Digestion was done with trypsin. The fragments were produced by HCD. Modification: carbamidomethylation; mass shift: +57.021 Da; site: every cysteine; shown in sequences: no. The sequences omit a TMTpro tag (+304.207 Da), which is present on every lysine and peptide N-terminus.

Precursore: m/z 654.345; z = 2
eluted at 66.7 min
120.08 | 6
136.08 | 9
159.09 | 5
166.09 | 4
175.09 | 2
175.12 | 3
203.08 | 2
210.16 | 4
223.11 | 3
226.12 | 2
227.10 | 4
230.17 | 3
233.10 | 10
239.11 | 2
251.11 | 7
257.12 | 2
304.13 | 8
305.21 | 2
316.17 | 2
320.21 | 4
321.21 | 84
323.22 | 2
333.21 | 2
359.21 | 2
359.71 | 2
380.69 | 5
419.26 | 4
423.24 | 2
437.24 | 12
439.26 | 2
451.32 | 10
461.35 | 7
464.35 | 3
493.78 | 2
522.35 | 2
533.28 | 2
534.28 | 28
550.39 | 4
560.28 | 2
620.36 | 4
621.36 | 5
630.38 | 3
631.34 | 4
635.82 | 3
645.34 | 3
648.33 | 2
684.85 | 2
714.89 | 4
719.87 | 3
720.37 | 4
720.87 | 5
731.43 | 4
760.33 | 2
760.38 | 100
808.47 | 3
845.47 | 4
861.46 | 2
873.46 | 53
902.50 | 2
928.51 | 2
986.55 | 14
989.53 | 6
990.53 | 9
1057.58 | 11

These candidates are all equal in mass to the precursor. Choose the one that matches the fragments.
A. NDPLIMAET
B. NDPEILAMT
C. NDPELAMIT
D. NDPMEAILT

Select B (NDPEILAMT). The number of matched b and y ions is 3 for A, 8 for B, 5 for C and 3 for D.

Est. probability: 99%
Peaks accounted for: b4 at 760.38; b5 at 873.46; b2 at 534.28; b6 at 986.55; b7 at 1057.58; y2-H2O at 233.10; y3-H2O at 304.13; y2 at 251.11; a5 at 845.47; b3 at 631.34; internal PE at 227.10; b1 at 419.26; prec-H2O 2+ at 645.34; internal AM-CO at 175.09; cleaved tag at 305.21; internal AM at 203.08